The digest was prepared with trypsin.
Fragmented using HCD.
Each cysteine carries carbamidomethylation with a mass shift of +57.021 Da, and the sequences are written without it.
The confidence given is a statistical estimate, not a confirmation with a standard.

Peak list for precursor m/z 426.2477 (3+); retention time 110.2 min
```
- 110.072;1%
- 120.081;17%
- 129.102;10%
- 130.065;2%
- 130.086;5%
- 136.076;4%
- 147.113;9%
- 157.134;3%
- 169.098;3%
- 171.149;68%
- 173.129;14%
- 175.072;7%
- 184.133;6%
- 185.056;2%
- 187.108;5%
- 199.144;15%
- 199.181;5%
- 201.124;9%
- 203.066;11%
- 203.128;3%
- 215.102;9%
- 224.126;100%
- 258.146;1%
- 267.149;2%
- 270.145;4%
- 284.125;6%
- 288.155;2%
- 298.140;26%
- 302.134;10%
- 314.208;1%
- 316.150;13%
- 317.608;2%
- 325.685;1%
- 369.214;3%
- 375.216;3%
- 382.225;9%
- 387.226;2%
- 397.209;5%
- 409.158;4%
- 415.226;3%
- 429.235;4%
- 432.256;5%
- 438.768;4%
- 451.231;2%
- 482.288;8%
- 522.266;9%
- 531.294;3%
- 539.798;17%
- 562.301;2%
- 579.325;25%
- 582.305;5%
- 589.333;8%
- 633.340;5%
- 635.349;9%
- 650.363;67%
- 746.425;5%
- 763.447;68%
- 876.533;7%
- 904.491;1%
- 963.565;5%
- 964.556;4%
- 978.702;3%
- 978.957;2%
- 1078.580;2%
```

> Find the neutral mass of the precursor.
Subtract 1.00728 from the m/z and multiply the result by 3: 1275.721 Da.

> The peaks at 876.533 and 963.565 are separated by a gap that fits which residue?
A residue mass of 87.032, that of serine (S), matches the observed gap of 87.032.

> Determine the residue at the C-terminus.
Lysine, symbol K.

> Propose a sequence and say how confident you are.
  VVN[+0.9840]SILAFREK (almost certain)

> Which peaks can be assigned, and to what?
y(6) 763.45; a(2) 171.15; y(5) 650.36; int N[+0.9840]SI-H2O 298.14; y(4) 579.33; y(9)^2 539.80; immonium F 120.08; b(2) 199.14; int SI-CO 173.13; int N[+0.9840]SI 316.15; int N[+0.9840]S 203.07; int VN[+0.9840]S 302.13; y(1)-H2O 129.10; int SI 201.12; int VN[+0.9840] 215.10; y(6)^2 382.23; y(1) 147.11; y(8)^2 482.29; y(10)^2 589.33; y(7) 876.53; int N[+0.9840]S-CO 175.07; int VN[+0.9840]S-H2O 284.13; y(8) 963.57; y(1)-NH3 130.09; y(5)-NH3 633.34; int VN[+0.9840]-CO 187.11; y(6)-NH3 746.43; y(3) 432.26; y(7)^2 438.77; int N[+0.9840]SIL 429.24; y(3)-NH3 415.23; int AFR 375.22; y(9) 1078.58; int N[+0.9840]S-H2O 185.06; y(4)-NH3 562.30; int SIL 314.21; y(5)^2 325.69; y(2)-H2O 258.15

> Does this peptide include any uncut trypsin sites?
1, after R9.

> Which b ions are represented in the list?
b2.

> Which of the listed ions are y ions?
y1, y3, y4, y5, y6, y7, y8, y9 and y10.

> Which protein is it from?
Aminoacylase-1 (ACY1, Q03154), residues 222 to 232.